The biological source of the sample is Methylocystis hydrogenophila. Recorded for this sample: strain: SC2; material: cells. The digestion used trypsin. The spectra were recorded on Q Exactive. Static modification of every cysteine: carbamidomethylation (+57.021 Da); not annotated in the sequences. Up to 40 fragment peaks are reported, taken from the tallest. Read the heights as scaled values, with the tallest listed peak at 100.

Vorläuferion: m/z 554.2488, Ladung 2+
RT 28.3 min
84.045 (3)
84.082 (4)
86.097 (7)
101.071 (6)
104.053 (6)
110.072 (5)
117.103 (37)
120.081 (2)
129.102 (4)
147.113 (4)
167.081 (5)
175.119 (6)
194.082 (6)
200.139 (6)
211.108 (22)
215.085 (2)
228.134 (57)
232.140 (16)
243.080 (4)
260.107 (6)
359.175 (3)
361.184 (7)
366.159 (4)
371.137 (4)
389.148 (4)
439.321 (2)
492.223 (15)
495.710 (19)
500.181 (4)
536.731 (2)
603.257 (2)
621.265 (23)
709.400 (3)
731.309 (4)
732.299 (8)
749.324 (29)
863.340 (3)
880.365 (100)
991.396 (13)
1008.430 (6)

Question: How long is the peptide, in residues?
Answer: It contains 9 residues.

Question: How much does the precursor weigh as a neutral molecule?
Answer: Mass (neutral) 1106.483 Da, computed as (m/z − 1.00728) × 2.

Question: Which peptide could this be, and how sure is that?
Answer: VQMQEMEGR
Confidence in the match: confident, 99%

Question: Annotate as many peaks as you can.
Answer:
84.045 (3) immonium E-H2O
84.082 (4) ?
86.097 (7) ?
101.071 (6) immonium Q
104.053 (6) immonium M
110.072 (5) ?
117.103 (37) ?
120.081 (2) ?
129.102 (4) ?
147.113 (4) ?
167.081 (5) ?
175.119 (6) y1
194.082 (6) ?
200.139 (6) a2
211.108 (22) b2-NH3
215.085 (2) ?
228.134 (57) b2
232.140 (16) y2
243.080 (4) ?
260.107 (6) internal-QM
359.175 (3) b3
361.184 (7) y3
366.159 (4) y6-H2O^2+
371.137 (4) internal-MQE-H2O
389.148 (4) internal-MQE
439.321 (2) ?
492.223 (15) y4
495.710 (19) y8-H2O^2+
500.181 (4) ?
536.731 (2) ?
603.257 (2) y5-H2O
621.265 (23) y5
709.400 (3) ?
731.309 (4) y6-H2O
732.299 (8) y6-NH3
749.324 (29) y6
863.340 (3) y7-NH3
880.365 (100) y7
991.396 (13) y8-NH3
1008.430 (6) y8

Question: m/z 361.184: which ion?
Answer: The peak at m/z 361.184 is assigned to y3, which represents the last 3 residues (EGR), charge 1+.